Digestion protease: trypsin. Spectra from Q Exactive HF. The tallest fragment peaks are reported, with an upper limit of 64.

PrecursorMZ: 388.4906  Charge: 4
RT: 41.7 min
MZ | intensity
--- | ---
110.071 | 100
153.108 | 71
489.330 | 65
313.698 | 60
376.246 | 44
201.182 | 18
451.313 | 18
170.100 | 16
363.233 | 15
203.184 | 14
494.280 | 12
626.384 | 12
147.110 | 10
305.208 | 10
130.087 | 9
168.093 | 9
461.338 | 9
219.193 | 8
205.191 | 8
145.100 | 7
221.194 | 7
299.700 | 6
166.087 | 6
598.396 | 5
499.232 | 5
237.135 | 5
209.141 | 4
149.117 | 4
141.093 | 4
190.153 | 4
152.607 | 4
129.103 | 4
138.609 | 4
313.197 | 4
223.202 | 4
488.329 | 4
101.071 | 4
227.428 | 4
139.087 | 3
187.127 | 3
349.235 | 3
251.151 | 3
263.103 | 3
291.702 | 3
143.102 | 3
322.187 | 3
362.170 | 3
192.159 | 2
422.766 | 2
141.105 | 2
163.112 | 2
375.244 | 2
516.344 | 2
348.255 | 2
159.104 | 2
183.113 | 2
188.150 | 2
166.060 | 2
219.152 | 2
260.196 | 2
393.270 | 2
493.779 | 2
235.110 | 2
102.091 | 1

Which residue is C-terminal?
K (lysine).

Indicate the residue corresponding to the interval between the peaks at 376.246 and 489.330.
Here the gap is 113.084, a match for leucine or isoleucine (L/I) with its residue mass of 113.084.

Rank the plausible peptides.
(+304.21)-AIHVFDLK(+304.21) (0.95)

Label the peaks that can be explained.
451.31,y1
376.25,b1
489.33,b2
626.38,b3
313.70,b3^2+
363.23,b4^2+
494.28,b6^2+
348.26,a1
461.34,a2
598.40,a3
362.17,int(VFD)
110.07,H immonium
305.21,cleaved tag